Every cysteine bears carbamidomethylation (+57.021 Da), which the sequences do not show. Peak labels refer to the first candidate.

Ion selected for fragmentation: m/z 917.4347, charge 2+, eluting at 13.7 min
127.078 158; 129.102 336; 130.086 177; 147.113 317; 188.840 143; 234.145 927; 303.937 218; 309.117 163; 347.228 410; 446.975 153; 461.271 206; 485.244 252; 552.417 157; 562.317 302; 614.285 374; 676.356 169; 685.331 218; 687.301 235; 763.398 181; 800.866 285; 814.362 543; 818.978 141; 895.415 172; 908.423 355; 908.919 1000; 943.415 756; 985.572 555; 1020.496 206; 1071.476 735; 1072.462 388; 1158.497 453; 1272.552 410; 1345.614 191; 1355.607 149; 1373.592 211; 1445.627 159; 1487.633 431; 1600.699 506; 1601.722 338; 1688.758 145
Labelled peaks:
129.102,y1-H2O
130.086,y1-NH3
147.113,y1
234.145,y2
347.228,y3
461.271,y4
485.244,b4
562.317,y5
614.285,b5
676.356,y6
685.331,b6
687.301,b12^2+
763.398,y7
800.866,b14^2+
814.362,b7
908.423,precursor-H2O^2+
908.919,precursor-NH3^2+
943.415,b8
1020.496,y9
1071.476,b9
1158.497,b10
1272.552,b11
1355.607,b12-H2O
1373.592,b12
1487.633,b13
1600.699,b14
Best candidate: RQAEEAEEQSNTNLSK (confident)
Monoisotopic mass: 1832.8500 Da
Intensity explained: 77%
Cleavages seen: 12 of 15
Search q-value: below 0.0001
Protein match: Myosin-2 (Myh2, G3UW82)
Observed mass: 1832.855 Da
Residues the ladder does not order: R1-E4

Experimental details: The sample was sourced from Mus musculus. Tissue proteins run briefly into an SDS-PAGE gel, single band excised, trypsin digested; label-free shotgun LC-MS/MS on a Q Exactive HF; Mascot search against mouse SwissProt. Proteins were proteolysed with trypsin. Which instrument and fragmentation? Q Exactive HF and HCD.